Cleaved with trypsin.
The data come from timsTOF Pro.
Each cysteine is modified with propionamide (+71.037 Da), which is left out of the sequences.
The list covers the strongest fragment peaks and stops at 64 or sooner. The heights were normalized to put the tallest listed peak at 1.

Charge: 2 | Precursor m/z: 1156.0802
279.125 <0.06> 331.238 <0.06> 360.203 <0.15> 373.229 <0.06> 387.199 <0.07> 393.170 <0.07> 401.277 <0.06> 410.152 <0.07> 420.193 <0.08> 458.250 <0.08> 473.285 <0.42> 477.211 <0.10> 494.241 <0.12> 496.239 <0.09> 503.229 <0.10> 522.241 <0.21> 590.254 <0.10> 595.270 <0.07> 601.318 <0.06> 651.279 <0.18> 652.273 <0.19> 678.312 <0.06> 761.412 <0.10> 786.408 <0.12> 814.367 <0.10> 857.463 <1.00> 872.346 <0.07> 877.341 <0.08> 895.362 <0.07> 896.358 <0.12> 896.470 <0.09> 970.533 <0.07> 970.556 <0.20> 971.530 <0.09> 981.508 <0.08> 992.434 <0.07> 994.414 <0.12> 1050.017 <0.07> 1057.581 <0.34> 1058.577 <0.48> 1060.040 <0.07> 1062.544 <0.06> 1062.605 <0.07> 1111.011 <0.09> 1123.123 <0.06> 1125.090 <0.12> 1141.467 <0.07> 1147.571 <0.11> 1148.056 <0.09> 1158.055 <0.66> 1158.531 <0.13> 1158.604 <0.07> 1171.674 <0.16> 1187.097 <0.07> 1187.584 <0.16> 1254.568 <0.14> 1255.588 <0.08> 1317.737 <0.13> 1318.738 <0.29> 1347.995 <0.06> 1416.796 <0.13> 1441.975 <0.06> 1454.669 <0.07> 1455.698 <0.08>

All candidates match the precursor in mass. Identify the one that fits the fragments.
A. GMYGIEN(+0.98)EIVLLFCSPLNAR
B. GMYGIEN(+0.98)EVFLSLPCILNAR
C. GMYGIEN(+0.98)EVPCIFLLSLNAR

B. Series b and y, matched ions: 6 for A, 14 for B and 8 for C.

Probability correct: 95%
Labelled peaks: 360.20: y(3), 473.29: y(4), 494.24: a(5), 522.24: b(5), 651.28: b(6), 857.46: y(7), 877.34: b(8)-H2O, 895.36: b(8), 970.56: y(8), 994.41: b(9), 1057.58: y(9), 1141.47: b(10), 1147.57: precursor-NH3 2+, 1254.57: b(11), 1317.74: y(11), 1416.80: y(12), 1454.67: b(13)